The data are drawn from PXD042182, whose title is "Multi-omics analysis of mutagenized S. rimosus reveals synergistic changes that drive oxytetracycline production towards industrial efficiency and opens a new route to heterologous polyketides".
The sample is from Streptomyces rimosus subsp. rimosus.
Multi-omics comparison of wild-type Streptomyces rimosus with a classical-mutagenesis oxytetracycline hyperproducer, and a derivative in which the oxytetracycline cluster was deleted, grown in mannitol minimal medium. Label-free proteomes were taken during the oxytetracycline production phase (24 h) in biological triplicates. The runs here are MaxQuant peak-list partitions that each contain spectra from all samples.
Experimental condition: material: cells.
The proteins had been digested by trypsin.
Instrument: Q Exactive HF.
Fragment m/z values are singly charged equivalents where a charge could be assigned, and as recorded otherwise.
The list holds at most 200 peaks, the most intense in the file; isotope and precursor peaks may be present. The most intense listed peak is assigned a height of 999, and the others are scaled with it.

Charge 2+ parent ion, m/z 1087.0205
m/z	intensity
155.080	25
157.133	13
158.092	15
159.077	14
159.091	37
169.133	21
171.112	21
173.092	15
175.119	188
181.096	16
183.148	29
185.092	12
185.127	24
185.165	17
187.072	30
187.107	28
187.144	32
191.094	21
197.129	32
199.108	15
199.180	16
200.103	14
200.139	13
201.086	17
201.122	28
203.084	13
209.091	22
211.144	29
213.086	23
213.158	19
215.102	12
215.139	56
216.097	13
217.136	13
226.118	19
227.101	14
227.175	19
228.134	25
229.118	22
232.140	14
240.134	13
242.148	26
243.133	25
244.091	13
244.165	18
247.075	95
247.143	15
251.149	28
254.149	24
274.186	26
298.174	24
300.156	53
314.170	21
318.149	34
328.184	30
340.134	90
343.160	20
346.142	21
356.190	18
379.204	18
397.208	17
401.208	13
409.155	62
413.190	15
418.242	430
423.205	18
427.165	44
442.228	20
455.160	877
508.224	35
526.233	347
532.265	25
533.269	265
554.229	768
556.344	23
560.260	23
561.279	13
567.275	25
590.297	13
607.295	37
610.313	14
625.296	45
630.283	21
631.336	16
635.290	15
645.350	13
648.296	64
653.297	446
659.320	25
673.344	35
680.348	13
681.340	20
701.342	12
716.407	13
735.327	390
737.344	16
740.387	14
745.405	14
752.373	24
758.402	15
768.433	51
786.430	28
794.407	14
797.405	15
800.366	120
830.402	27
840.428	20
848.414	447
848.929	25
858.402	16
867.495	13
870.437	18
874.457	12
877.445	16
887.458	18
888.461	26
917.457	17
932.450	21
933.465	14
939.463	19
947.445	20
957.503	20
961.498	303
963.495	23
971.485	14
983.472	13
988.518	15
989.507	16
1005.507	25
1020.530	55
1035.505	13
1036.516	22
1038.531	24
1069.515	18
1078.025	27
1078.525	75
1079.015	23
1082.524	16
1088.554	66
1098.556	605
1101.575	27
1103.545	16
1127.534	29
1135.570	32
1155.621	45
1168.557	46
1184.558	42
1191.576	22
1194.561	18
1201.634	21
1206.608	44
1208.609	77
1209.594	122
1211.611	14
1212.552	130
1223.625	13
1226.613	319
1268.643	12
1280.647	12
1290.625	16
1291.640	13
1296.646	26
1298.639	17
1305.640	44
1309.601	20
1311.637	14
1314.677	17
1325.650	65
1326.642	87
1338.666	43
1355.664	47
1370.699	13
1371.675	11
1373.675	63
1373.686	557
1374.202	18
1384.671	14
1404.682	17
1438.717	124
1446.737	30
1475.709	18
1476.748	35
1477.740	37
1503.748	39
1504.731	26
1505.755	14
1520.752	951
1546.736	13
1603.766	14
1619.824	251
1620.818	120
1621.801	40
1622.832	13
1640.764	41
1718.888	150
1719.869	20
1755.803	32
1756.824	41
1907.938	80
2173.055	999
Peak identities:
| m/z | ion |
|---|---|
| 158.092 | y1-NH3+ |
| 175.119 | y1+ |
| 181.096 | a2+ |
| 187.107 | int SV |
| 199.180 | int LI-CO |
| 201.122 | int IS |
| 209.091 | b2+ |
| 215.102 | int DV |
| 227.175 | int LI |
| 247.075 | int MD |
| 247.143 | int VF |
| 251.149 | int HL |
| 274.186 | y2+ |
| 314.170 | int DVV |
| 340.134 | b3+ |
| 346.142 | int MDV |
| 418.242 | y4+ |
| 423.205 | int FFQ |
| 427.165 | a4+ |
| 455.160 | b4+ |
| 526.233 | a5+ |
| 533.269 | y5+ |
| 554.229 | b5+ |
| 560.260 | int FFQH |
| 630.283 | y6-H2O+ |
| 635.290 | b6-H2O+ |
| 648.296 | y6+ |
| 653.297 | b6+ |
| 735.327 | y7+ |
| 752.373 | y13-NH3++ |
| 800.366 | b7+ |
| 830.402 | y8-H2O+ |
| 848.414 | y8+ |
| 917.457 | y16++ |
| 961.498 | y9+ |
| 1078.025 | precursor-H2O++ |
| 1098.556 | y10+ |
| 1184.558 | a10+ |
| 1208.609 | y11-H2O+ |
| 1209.594 | y11-NH3+ |
| 1212.552 | b10+ |
| 1226.613 | y11+ |
| 1355.664 | y12-H2O+ |
| 1373.686 | y12+ |
| 1438.717 | b12+ |
| 1520.752 | y13+ |
| 1619.824 | y14+ |
| 1620.818 | y14+ isotope |
| 1718.888 | y15+ |
| 1755.803 | b15+ |
| 2173.055 | precursor+ |
Candidate: (pyro)-QPMDVVFFQHLISDDGSVR
Conf.: 0.99
Elemental formula: C97H145N25O30S; Precursor mass error: -2.1 ppm; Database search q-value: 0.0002